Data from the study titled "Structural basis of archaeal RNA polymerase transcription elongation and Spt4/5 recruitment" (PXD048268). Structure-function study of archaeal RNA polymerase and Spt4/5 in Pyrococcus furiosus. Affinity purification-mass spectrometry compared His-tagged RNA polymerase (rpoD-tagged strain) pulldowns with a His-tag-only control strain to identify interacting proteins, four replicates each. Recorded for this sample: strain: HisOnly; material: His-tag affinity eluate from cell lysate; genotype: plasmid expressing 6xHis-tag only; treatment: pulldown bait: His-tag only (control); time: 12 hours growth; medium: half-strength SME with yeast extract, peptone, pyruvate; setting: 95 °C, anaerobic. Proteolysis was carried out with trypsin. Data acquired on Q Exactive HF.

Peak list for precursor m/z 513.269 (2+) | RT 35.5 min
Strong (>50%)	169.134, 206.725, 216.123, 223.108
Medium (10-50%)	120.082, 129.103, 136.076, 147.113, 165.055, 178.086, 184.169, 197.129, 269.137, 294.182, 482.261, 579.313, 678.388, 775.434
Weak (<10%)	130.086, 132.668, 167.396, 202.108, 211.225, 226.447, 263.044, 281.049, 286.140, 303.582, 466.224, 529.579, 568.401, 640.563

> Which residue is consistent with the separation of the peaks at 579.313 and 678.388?
gap=99.075; residue=valine (V); residue mass=99.068

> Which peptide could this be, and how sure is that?
SYPVLGDFK (confidence 99%)

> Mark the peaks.
m/z 147.113: y1
m/z 294.182: y2
m/z 466.224: y4
m/z 579.313: y5
m/z 678.388: y6
m/z 775.434: y7
m/z 129.103: y1-H2O
m/z 130.086: y1-NH3
m/z 223.108: a2
m/z 169.134: internal-PV-CO
m/z 197.129: internal-PV
m/z 286.140: internal-LGD
m/z 482.261: internal-PVLGD
m/z 120.082: immonium F
m/z 136.076: immonium Y

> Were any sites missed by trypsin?
None present.

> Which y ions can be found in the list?
y1, y2, y4, y5, y6 and y7.

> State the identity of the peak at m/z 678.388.
The peak at m/z 678.388 is assigned to y6, which represents the last 6 residues (VLGDFK), charge 1+.